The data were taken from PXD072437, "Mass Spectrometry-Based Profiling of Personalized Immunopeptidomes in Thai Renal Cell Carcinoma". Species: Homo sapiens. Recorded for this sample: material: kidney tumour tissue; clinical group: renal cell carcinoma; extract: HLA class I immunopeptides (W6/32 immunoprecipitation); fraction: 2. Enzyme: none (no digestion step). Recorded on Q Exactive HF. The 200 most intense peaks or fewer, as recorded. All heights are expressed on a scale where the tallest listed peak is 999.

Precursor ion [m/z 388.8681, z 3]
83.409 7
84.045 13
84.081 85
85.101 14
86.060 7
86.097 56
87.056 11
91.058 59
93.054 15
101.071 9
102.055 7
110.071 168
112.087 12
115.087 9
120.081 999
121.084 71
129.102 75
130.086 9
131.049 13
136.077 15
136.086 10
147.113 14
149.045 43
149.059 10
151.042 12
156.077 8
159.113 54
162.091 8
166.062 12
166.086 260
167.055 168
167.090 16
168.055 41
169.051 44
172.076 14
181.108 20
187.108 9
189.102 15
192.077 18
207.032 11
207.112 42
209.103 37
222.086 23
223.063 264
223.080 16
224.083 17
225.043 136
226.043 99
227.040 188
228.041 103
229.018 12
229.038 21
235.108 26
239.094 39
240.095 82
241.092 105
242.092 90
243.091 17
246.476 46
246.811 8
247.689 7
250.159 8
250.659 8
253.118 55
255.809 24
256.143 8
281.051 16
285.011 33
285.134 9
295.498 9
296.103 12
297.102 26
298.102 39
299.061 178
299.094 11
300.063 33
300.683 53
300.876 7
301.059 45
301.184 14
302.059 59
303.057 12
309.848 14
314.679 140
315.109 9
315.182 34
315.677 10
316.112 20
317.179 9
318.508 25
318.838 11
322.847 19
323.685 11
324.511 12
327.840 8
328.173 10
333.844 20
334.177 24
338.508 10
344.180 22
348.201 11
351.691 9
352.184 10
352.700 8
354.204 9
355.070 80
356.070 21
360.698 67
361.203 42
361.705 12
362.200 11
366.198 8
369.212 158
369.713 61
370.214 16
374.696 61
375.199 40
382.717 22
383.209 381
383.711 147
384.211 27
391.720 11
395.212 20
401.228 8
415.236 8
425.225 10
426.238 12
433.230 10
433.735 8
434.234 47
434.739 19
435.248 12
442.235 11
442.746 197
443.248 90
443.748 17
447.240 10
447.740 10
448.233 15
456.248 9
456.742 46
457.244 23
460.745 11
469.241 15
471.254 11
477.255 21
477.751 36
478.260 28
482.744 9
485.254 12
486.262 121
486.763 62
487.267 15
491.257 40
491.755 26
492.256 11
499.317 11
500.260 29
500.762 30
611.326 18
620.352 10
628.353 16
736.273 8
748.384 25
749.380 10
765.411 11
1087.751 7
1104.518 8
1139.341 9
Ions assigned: [(84.045, "imm E-H2O"), (102.055, "imm E"), (110.071, "imm H"), (112.087, "imm R-NH3"), (120.081, "imm F"), (121.084, "imm F isotope"), (159.113, "a2"), (166.086, "y1"), (167.090, "y1 isotope"), (187.108, "b2"), (235.108, "y2-H2O"), (250.159, "b4++"), (253.118, "y2"), (314.679, "b5++"), (315.182, "b5++ isotope"), (374.696, "b6-NH3++"), (375.199, "b6-NH3++ isotope"), (383.209, "b6++"), (383.711, "b6++ isotope"), (384.211, "b6++ 2nd isotope"), (447.740, "b7-H2O++"), (448.233, "b7-NH3++"), (456.742, "b7++"), (457.244, "b7++ isotope"), (491.257, "b8-H2O++"), (491.755, "b8-H2O++ isotope"), (492.256, "b8-H2O++ 2nd isotope"), (500.260, "b8++"), (500.762, "b8++ isotope"), (611.326, "b5-NH3"), (628.353, "b5"), (748.384, "b6-NH3"), (749.380, "b6-NH3 isotope"), (765.411, "b6")]
Top candidate: SVRREHFSF, almost certain
Calculated mass: 1163.5836 Da | Mass error: -1.0 ppm | Intensity explained: 39% | Protein: Bromodomain adjacent to zinc finger domain protein 2A (BAZ2A, Q9UIF9) | Location: 604-612 | Residues the ladder does not order: S1-V2